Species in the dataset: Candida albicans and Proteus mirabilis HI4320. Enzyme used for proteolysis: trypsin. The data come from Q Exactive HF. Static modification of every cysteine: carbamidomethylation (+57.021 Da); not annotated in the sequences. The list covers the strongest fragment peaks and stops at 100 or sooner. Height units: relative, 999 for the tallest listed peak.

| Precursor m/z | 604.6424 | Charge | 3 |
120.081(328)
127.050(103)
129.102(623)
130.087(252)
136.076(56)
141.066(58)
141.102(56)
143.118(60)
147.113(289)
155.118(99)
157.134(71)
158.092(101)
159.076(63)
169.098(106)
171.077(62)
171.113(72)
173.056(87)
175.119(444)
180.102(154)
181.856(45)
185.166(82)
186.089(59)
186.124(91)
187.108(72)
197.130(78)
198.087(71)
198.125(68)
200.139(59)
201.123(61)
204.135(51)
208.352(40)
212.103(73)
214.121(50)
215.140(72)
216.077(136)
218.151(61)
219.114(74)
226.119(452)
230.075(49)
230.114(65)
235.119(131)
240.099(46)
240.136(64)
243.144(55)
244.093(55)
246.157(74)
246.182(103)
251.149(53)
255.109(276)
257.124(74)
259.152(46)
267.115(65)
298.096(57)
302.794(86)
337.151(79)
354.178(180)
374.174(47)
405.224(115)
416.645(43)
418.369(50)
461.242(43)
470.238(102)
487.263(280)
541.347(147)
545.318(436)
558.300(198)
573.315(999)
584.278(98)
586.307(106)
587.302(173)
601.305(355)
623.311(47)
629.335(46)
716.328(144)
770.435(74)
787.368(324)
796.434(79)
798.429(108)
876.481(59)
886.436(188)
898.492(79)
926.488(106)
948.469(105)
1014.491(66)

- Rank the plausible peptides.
  RFTPAPQQVADNPQSR (prob. 0.99)

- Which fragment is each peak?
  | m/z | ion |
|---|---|
| 120.08 | immonium F |
| 158.09 | y1-NH3 |
| 175.12 | y1 |
| 354.18 | internal-PQQ |
| 405.22 | b3 |
| 470.24 | y4-NH3 |
| 487.26 | y4 |
| 545.32 | a5 |
| 573.32 | b5 |
| 584.28 | y5-NH3 |
| 601.31 | y5 |
| 716.33 | y6 |
| 770.44 | a7 |
| 787.37 | y7 |
| 798.43 | b7 |
| 886.44 | y8 |
| 898.49 | a8 |
| 926.49 | b8 |
| 1014.49 | y9 |

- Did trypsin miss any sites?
  The number of missed sites is 1: after R1.

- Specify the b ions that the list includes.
  b3, b5, b7 and b8.

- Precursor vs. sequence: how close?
  Theoretical m/z 604.6431; mass error -1.1 ppm.